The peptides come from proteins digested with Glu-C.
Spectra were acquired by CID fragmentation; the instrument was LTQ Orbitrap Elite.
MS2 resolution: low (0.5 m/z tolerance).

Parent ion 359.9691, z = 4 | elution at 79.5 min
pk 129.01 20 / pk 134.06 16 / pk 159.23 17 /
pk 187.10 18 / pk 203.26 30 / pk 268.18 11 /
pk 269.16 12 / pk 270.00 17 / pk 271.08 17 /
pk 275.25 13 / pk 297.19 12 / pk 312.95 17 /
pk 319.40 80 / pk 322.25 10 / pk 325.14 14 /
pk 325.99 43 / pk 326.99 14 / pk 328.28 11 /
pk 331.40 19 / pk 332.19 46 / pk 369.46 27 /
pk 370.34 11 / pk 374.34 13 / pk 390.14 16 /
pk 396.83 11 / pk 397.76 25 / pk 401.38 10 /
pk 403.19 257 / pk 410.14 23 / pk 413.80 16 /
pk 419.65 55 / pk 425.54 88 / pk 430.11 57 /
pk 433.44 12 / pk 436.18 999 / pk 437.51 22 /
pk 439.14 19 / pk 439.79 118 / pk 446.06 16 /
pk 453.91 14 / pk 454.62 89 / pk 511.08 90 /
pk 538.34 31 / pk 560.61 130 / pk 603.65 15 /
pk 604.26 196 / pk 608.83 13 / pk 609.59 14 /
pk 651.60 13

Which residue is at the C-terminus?
Aspartate, written D.

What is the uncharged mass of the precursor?
1435.847 Da = 4 × (m/z − 1.00728).

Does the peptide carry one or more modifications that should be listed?
Modifications to report: none.

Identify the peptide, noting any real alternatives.
MVSVLKKLLKYD 99%

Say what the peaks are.
  436.18 y11 3+
  403.19 y10 3+
  604.26 y10 2+
  560.61 y9 2+
  511.08 y8 2+
  454.62 y7 2+
  538.34 y4
  203.26 a2

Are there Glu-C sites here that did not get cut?
It has none.

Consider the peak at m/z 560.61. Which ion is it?
The signal at m/z 560.61 corresponds to y9 2+, namely the last 9 residues (VLKKLLKYD), charge 2+.

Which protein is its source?
Histidine--tRNA ligase, mitochondrial (hts1, O43011), residues 552 to 563.

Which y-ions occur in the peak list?
y4, y7, y8, y9, y10 and y11.